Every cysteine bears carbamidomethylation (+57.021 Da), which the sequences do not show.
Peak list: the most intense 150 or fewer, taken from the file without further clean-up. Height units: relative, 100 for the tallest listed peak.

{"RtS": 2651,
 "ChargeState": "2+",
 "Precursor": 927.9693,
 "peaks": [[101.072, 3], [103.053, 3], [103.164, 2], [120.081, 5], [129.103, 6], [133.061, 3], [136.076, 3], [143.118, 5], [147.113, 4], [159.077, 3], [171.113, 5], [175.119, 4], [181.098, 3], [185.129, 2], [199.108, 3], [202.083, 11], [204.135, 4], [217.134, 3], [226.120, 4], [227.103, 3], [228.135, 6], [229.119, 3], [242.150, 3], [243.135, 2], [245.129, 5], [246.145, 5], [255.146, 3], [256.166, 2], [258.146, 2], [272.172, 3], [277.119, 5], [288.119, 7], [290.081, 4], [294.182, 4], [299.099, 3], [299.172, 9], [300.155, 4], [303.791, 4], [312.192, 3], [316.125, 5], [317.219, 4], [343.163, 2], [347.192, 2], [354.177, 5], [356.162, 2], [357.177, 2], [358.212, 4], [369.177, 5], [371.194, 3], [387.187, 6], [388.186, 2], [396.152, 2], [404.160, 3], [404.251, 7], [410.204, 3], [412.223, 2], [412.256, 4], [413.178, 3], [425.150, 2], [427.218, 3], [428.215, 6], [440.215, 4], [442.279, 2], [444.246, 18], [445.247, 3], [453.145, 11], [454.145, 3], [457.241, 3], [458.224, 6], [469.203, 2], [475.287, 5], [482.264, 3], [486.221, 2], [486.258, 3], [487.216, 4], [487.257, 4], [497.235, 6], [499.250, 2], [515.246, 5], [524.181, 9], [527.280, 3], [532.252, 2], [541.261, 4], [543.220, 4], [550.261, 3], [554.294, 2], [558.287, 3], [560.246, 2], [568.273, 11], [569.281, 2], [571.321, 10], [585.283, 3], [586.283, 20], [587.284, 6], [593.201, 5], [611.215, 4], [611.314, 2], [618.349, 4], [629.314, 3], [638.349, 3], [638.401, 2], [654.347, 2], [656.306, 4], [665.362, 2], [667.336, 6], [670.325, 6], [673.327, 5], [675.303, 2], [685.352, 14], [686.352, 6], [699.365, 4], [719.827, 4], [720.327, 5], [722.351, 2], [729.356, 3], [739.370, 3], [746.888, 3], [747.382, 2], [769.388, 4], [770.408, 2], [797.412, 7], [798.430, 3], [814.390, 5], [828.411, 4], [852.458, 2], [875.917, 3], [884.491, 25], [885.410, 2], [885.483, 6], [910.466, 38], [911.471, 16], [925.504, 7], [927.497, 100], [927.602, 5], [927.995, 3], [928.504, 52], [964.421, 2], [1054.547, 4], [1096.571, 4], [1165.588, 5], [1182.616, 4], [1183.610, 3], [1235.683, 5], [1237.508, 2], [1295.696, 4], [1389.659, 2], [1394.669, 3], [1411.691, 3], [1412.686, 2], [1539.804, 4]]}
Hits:
* SNNPFLQEKPQQPTLN (0.99)
PTMs: none; Calculated monoisotopic mass: 1853.9272 Da; Error: -1.7 ppm; Matched intensity: 17%; Bonds covered: 12 of 15; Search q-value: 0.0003; Protein: Epsin-2-like (LOC116299297, A0A6P8ICZ3); Protein positions: 472-487; Stretches of unproven order: S1-N2, P10-Q12
Peak annotations: Imm-Q at 101.072; Imm-F at 120.081; y1 at 133.061; b2 at 202.083; y2-H2O at 228.135; y2-NH3 at 229.119; y2 at 246.145; b3-NH3 at 299.099; b3 at 316.125; y3 at 347.192; b4-NH3 at 396.152; b4 at 413.178; y4-NH3 at 427.218; y4 at 444.246; y4+i at 445.247; a5 at 532.252; b5-NH3 at 543.220; y5-H2O at 554.294; b5 at 560.246; b6-NH3 at 656.306; b6 at 673.327; y13^2 at 770.408; y7 at 797.412; y8 at 925.504; y9 at 1054.547; y10-NH3 at 1165.588; y10 at 1182.616; y10+i at 1183.610; y11 at 1295.696; b12-NH3 at 1394.669; b12 at 1411.691; b12+i at 1412.686; y13 at 1539.804

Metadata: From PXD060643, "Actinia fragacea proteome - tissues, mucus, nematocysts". Sample species: Actinia fragacea. Peptides were produced with trypsin as the protease. Instrument: Q Exactive HF, HCD.